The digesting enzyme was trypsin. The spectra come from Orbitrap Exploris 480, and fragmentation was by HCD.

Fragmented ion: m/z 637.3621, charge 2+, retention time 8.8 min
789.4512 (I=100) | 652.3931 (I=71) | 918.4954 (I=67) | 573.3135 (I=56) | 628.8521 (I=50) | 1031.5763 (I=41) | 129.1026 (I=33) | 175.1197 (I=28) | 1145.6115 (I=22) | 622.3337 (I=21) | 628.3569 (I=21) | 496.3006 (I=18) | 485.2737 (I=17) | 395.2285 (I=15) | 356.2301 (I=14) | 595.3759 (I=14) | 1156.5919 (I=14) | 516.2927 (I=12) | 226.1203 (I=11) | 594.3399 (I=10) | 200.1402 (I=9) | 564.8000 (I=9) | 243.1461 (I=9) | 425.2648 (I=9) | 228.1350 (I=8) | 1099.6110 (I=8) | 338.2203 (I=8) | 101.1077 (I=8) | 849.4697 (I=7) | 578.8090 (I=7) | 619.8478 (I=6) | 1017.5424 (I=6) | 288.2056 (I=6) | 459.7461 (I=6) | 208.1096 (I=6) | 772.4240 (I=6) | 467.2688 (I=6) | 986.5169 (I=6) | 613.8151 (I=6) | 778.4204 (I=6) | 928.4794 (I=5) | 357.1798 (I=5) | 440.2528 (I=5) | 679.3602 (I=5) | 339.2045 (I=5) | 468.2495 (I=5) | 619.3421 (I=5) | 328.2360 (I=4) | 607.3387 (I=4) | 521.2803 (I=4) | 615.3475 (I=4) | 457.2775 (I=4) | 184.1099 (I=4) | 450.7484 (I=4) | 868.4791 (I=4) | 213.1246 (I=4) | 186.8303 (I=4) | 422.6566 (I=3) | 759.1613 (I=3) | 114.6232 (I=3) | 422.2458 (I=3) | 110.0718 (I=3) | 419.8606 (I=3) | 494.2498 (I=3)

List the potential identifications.
KNIEHGVAHIR [0.99]

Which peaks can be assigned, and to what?
175.1197: y1, 288.2056: y2, 425.2648: y3, 496.3006: y4, 595.3759: y5, 652.3931: y6, 789.4512: y7, 395.2285: y7++, 918.4954: y8, 459.7461: y8++, 1031.5763: y9, 516.2927: y9++, 1145.6115: y10, 573.3135: y10++, 243.1461: b2, 356.2301: b3, 485.2737: b4, 622.3337: b5, 679.3602: b6, 778.4204: b7, 849.4697: b8, 986.5169: b9, 1099.6110: b10, 772.4240: y7-NH3, 450.7484: y8-H2O++, 564.8000: y10-NH3++, 226.1203: b2-NH3, 338.2203: b3-H2O, 339.2045: b3-NH3, 467.2688: b4-H2O, 468.2495: b4-NH3, 101.1077: a1, 328.2360: a3, 457.2775: a4, 594.3399: a5, 628.3569: precursor-H2O++, 628.8521: precursor-NH3++, 200.1402: int(NI-CO), 228.1350: int(NI), 357.1798: int(NIE), 110.0718: immonium H

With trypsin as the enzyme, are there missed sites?
Number missed: 1, directly after K1.